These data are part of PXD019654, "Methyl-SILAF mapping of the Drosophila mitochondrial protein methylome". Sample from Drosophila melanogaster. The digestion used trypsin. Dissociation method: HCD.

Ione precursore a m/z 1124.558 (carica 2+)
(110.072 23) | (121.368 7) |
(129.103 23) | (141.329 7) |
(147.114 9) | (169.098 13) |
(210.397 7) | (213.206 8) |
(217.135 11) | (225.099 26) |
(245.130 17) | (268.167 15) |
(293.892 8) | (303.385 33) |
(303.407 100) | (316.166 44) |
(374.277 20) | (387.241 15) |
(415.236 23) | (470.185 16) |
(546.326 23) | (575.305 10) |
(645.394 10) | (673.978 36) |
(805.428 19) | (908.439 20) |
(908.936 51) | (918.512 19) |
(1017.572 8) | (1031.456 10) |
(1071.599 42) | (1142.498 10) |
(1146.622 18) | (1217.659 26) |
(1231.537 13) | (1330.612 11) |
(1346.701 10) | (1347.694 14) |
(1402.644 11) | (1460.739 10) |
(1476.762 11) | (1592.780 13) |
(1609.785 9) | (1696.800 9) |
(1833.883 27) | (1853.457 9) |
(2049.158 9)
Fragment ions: 129.103 y1-H2O, 147.114 y1, 169.098 PA internal, 217.135 a2, 245.130 b2, 268.167 PAV internal, 316.166 b3, 374.277 y3, 387.241 a4, 415.236 b4, 546.326 y5, 645.394 y6, 805.428 y7, 908.439 y17-H2O(2+), 908.936 y17-NH3(2+), 918.512 y8, 1017.572 y9, 1031.456 b10, 1146.622 y10, 1217.659 y11, 1231.537 b12, 1330.612 b13, 1476.762 y13, 1833.883 y17
Potential peptides:
1. FPAVGGNEC(+57.02)VAEVIC(+57.02)VGDKVK (highly likely)
Theoretical neutral mass: 2247.1028 Da
Explained intensity: 52%
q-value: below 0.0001
Precursor neutral mass: 2247.101 Da
Order taken from the database: F1-P2, G5-E8, C9-V10, G17-D18, K19-V20